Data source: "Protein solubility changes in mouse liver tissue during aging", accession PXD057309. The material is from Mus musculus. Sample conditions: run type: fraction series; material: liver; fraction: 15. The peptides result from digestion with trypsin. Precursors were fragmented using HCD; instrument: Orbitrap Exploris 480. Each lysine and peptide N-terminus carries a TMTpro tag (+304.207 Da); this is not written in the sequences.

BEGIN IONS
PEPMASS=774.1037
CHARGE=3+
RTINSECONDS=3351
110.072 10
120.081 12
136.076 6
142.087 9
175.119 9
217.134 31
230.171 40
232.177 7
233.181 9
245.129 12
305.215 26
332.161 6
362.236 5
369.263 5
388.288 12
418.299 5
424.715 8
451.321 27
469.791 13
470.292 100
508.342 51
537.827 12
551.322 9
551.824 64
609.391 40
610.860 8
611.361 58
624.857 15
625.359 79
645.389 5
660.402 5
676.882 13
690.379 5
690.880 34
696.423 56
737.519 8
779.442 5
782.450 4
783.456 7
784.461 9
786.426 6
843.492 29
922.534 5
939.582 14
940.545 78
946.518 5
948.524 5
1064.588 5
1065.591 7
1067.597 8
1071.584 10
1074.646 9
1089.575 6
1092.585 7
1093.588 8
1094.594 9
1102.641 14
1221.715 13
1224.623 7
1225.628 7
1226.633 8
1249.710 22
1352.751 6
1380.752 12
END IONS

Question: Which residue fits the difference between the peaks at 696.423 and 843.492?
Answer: A difference of 147.069 is observed; it matches phenylalanine (F), residue mass 147.068.

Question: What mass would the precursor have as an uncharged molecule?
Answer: The m/z less the proton mass (1.00728), all multiplied by 3, is 2319.289 Da.

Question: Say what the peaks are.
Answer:
ion	m/z
y1	451.321
y2	508.342
y3	609.391
y4	696.423
y5	843.492
y6	940.545
y7	1071.584
b1	737.519
b1^2	369.263
b3	939.582
b3^2	470.292
b4	1102.641
b4^2	551.824
b5	1249.710
b5^2	625.359
b6	1380.752
b6^2	690.880
a4	1074.646
a5	1221.715
a6	1352.751
internal PF-28	217.134
internal PF	245.129
internal PFS	332.161
immonium F	120.081
immonium Y	136.076
cleaved tag	305.215

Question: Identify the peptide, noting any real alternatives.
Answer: KSDYFMPFSTGK - secure

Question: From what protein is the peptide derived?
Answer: Cytochrome P450 2C50 (Cyp2c50, Q91X77), residues 421 to 432 (shared; other genes: 2).